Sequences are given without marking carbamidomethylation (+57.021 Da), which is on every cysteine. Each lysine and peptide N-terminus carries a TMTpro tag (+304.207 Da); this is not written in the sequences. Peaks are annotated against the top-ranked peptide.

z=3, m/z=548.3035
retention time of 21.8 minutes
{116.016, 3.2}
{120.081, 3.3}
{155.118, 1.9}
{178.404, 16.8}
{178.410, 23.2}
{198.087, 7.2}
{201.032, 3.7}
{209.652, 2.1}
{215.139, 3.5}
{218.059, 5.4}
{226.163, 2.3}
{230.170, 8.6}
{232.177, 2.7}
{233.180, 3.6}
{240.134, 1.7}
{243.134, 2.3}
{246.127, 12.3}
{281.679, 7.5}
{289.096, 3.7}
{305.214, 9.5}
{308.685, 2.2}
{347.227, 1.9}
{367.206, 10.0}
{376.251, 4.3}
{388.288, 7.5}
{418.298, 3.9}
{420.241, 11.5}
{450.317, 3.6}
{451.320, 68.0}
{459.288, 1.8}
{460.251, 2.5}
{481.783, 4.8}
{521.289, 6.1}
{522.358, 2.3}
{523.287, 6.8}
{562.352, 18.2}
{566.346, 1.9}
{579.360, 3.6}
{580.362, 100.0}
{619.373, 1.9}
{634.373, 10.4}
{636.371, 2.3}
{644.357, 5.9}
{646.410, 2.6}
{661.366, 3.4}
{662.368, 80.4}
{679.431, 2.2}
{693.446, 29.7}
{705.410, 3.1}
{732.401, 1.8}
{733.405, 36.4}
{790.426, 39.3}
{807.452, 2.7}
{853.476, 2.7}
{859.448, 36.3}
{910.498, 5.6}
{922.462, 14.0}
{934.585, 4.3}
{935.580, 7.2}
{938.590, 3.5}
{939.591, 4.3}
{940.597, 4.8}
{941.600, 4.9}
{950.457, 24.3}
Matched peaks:
580.36,y2
662.37,b3
451.32,y1
790.43,b5
733.41,b4
693.45,y3
950.46,b6
562.35,y2-H2O
922.46,a6
420.24,b1
634.37,a3
305.21,tag ion
281.68,y2-H2O^2
521.29,a2
644.36,b3-H2O
910.50,y5
218.06,int. GC
289.10,int. AGC
215.14,int. EI-CO
705.41,a4
853.48,y4
226.16,y1^2
243.13,int. EI
347.23,y3^2
Proposed sequence: DEIAGCIEK (confidence 99%)
Modifications: only the fixed ones | Elemental formula: C58[13C]14H121N13[15N]4O23S | Precursor mass error: -0.4 ppm | Intensity explained: 68% | Bonds covered: 7 of 8 | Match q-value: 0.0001 | Protein match: 26S proteasome non-ATPase regulatory subunit 8 (PSMD8, P48556) | Organism: Homo sapiens | Measured neutral mass: 1641.889 Da

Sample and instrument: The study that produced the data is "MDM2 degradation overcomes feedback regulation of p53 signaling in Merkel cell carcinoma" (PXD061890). Biological source: Homo sapiens. The enzyme used for digestion was trypsin. Spectra from Orbitrap Fusion Lumos, fragmentation method HCD.